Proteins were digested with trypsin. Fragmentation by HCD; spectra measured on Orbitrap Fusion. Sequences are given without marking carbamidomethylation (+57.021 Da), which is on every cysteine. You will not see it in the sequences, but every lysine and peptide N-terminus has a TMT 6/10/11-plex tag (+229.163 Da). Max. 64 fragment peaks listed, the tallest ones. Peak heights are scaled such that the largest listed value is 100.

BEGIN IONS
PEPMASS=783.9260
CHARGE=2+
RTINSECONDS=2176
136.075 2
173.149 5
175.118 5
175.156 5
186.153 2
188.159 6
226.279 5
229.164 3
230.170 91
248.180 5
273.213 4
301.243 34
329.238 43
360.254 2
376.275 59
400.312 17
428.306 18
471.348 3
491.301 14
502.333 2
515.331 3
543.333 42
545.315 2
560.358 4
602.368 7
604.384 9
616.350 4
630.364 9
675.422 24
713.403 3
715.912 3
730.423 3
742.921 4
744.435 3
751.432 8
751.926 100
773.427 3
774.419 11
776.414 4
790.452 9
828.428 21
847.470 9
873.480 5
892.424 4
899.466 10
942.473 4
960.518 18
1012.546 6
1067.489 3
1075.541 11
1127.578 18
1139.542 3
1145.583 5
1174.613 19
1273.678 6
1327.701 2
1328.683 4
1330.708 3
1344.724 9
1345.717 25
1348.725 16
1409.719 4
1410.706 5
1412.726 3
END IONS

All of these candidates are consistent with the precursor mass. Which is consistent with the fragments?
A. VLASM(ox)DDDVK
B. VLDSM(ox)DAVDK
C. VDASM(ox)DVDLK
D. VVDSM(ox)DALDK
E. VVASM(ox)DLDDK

D, that is, VVDSM(ox)DALDK. b and y ions matched to peaks: 2 for A, 3 for B, 3 for C, 11 for D and 5 for E.

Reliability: confident, 99%
Matched peaks:
- 751.926: precursor-CH4SO²⁺
- 230.170: whole tag
- 376.275: y_1
- 329.238: b_1
- 543.333: b_3
- 301.243: a_1
- 675.422: y_4
- 828.428: b_6-CH4SO
- 1174.613: y_9-CH4SO
- 960.518: y_7-CH4SO
- 1127.578: b_9-CH4SO
- 428.306: b_2
- 400.312: a_2
- 491.301: y_2
- 1075.541: y_8-CH4SO
- 899.466: b_7-CH4SO
- 630.364: b_4
- 604.384: y_3
- 790.452: y_5
- 602.368: a_4
- 1012.546: b_8-CH4SO
- 873.480: y_6-CH4SO
- 892.424: b_6
- 713.403: b_5-CH4SO
- 1139.542: y_8
- 773.427: y_5-NH3